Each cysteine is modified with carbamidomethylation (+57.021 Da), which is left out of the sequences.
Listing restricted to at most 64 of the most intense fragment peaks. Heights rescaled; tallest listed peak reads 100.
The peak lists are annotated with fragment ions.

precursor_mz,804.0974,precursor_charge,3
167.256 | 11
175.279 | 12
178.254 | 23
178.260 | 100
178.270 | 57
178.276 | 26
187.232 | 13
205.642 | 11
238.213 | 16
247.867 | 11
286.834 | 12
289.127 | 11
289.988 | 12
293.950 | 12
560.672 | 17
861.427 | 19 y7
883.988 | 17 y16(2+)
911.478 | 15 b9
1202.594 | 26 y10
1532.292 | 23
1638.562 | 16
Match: TDLSNIPGLLAINQVLQEESQK
Reliability: low

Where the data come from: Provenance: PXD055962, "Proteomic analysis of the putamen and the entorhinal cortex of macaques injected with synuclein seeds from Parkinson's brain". The sample: organism: Papio (baboon). The proteins had been digested by trypsin. Mass spectrometer: Orbitrap Fusion Lumos. Fragmentation method: HCD.